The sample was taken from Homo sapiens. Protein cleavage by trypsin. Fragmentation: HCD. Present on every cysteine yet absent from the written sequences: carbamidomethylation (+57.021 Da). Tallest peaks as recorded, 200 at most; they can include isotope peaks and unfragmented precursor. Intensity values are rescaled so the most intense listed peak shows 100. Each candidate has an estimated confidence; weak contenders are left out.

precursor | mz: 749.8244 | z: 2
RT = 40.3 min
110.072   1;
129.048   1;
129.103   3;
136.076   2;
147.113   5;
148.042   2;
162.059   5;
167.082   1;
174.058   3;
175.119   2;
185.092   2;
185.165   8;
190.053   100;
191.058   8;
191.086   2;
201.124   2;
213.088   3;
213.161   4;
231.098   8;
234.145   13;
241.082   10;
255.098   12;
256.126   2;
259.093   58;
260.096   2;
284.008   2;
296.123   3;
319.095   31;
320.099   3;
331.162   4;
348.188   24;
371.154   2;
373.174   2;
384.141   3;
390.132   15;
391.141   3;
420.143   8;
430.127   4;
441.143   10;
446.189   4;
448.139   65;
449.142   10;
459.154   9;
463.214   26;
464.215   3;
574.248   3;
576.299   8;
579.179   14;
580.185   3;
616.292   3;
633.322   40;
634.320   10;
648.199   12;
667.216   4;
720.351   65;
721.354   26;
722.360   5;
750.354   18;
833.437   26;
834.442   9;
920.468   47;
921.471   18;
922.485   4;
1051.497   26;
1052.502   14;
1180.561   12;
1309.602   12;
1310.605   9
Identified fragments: 147.113 -> y1, 234.145 -> y2, 348.188 -> y3, 463.214 -> y4, 576.299 -> y5, 633.322 -> y6, 720.351 -> y7, 833.437 -> y8, 920.468 -> y9, 1180.561 -> y11, 1309.602 -> y12, 190.053 -> b1, 319.095 -> b2, 448.139 -> b3, 579.179 -> b4, 129.103 -> y1-H2O, 331.162 -> y3-NH3, 446.189 -> y4-NH3, 616.292 -> y6-NH3, 255.098 -> b2-CH4SO, 384.141 -> b3-CH4SO, 430.127 -> b3-H2O, 648.199 -> b5-H2O, 162.059 -> a1, 420.143 -> a3, 201.124 -> internal SL, 231.098 -> internal EE-CO, 241.082 -> internal EE-H2O, 259.093 -> internal EE, 373.174 -> internal SGLD, 390.132 -> internal EEM, 191.058 -> b1+i, 260.096 -> internal EE+i, 320.099 -> b2+i, 449.142 -> b3+i, 464.215 -> y4+i, 580.185 -> b4+i, 634.320 -> y6+i, 721.354 -> y7+i, 722.360 -> y7+2i, 834.442 -> y8+i, 921.471 -> y9+i, 1310.605 -> y12+i
Best candidate: [Acetyl]-M[Oxidation]EEMSLSGLDNSK
ID confidence: 99%
Modified residues: acetylation on the N-terminus and oxidation on M1; Precursor error: +1.0 ppm; Protein: Ataxin-7-like protein 3 (ATXN7L3, Q14CW9); Residues: 3-15; Residues the ladder does not order: none